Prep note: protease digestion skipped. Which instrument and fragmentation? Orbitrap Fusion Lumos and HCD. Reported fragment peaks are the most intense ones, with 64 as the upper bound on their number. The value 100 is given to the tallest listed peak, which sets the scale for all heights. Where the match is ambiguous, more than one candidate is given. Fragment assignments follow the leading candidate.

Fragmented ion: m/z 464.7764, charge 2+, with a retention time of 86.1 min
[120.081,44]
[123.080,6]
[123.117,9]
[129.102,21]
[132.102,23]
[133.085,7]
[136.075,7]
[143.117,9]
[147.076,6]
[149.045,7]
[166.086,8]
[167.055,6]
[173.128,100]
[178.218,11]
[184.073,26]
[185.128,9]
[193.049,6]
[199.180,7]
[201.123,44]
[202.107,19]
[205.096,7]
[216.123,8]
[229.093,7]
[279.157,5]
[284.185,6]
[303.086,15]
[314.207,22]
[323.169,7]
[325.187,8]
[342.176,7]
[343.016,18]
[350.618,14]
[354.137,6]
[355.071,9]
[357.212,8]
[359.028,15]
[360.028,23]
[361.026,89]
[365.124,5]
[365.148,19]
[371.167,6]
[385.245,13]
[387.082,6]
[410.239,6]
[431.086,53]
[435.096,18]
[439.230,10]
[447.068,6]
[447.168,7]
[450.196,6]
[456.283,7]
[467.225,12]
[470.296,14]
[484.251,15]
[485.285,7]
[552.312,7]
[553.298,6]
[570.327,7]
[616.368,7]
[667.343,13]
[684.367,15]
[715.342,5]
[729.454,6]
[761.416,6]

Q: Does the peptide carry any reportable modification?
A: The answer is no.

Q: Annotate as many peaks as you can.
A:
mz,ion
132.102,y1 +L
201.123,b2 +SL
314.207,b3 +L
385.245,b4 +A
456.283,b5 +A
570.327,b6 +N
684.367,b7 +N
552.312,b6-H2O
553.298,b6-NH3
667.343,b7-NH3
173.128,a2
342.176,int. NNL
371.167,int. AANN

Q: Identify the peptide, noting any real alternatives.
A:
#1 SLLAANNLL - 99%

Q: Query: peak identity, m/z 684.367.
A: The ion b7 gives the peak at m/z 684.367; it corresponds to the first 7 residues (SLLAANN), charge 1+.

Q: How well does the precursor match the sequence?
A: m/z (calc) = 464.7767; error = -0.7 ppm.